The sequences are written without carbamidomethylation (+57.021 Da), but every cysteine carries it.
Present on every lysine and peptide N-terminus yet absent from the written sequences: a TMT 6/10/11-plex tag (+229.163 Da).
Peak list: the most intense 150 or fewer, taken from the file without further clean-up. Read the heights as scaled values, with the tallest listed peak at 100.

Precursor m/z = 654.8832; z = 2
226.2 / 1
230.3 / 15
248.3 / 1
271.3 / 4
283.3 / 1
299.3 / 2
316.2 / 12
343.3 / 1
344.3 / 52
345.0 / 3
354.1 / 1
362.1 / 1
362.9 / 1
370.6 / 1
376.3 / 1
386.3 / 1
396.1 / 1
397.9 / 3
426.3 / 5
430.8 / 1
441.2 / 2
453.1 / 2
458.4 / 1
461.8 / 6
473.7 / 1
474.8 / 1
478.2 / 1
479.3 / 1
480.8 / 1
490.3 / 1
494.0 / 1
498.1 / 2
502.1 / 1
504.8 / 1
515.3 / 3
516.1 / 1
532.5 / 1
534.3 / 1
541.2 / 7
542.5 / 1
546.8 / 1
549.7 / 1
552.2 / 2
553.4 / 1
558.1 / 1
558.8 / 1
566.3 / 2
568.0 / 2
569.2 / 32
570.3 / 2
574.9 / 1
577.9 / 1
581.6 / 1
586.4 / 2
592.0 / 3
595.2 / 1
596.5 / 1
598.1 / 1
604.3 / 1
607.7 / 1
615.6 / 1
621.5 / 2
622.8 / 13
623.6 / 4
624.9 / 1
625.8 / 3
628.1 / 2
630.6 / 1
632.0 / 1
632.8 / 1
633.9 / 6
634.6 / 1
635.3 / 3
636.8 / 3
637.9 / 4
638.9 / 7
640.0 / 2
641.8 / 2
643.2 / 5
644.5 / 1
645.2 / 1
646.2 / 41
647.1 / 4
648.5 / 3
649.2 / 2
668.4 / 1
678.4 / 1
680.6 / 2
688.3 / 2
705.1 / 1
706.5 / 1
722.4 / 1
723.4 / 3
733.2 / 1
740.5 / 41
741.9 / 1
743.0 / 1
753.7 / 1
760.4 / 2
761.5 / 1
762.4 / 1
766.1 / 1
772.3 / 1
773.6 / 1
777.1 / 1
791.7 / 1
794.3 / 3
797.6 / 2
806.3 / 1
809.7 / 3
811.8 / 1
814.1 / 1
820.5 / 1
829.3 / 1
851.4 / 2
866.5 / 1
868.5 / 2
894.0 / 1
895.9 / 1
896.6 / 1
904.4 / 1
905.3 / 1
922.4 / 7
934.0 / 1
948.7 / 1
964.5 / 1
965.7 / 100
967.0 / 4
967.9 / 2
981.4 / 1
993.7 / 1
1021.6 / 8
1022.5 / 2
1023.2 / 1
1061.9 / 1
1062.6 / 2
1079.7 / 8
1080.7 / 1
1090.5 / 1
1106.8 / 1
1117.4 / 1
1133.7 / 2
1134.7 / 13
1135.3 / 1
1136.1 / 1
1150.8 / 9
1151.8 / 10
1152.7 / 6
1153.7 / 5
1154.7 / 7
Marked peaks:
y2-17	271.3
a1	316.2
b1	344.3
y5	515.3
a3	541.2
b3-17	552.2
b3	569.2
b3 M+1	570.3
precursor-18(2+)	646.2
b4-18	648.5
y8	740.5
b6	794.3
b8	922.4
y10	965.7
b9	1021.6
b9 M+1	1022.5
b10	1134.7
Possible identities:
1. NPQPGAGAVLR, confident, 99%
Elemental formula: C54[13C]4H98N17[15N]O16; Precursor mass error: +0.4 ppm; Backbone bonds with an ion: 6 of 10; Protein: UDENN FLCN/SMCR8-type domain-containing protein (PAPYR_2929, A0ABQ8UQH8); Organism: Paratrimastix pyriformis; Precursor neutral mass: 1307.752 Da; Residues whose order the peaks leave open: P2-Q3, P4-A6, G7-A8

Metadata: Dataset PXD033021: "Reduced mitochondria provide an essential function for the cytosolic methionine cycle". This sample is of Paratrimastix pyriformis origin. The study maps the subcellular proteome of the free-living anaerobic flagellate Paratrimastix pyriformis, which has reduced mitochondria, using LOPIT. Differential centrifugation fractions were TMT-labelled, pooled into one multiplex and split into high-pH reversed-phase fractions, to assign proteins to organelles including those of one-carbon folate metabolism. Sample details: material: cells; tmt channels: differential centrifugation subcellular fractions (LOPIT). Cleaved with trypsin. Instrument used: Orbitrap Fusion. Fragmentation used: CID. Fragment m/z values are accurate only to about 0.5.